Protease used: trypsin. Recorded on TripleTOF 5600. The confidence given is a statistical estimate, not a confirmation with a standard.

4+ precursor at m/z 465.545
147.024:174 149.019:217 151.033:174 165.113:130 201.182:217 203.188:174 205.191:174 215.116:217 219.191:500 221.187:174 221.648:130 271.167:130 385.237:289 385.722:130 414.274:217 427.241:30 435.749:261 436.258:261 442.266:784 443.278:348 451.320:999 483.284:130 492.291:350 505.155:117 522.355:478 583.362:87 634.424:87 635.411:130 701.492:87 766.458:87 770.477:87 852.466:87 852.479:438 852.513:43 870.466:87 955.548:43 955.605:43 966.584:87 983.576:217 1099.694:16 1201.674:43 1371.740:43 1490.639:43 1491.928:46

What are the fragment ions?
y1: 451.320
y2: 522.355
b1: 442.266
b2++: 271.167
b4++: 385.237
b5++: 435.749
b6: 983.576
b6++: 492.291
b5-H2O: 852.479
b6-H2O++: 483.284
a1: 414.274

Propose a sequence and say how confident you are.
(itraq8)-HVLDTLIQLAK(itraq8) 0.99

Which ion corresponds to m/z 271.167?
The peak at m/z 271.167 is assigned to b2++, which represents the first 2 residues (HV), charge 2+.

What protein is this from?
E3 ubiquitin-protein ligase HUWE1 (HUWE1, Q7Z6Z7), residues 3335 to 3345.

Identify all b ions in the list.
b1, b2, b4, b5 and b6.

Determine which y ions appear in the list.
y1 and y2.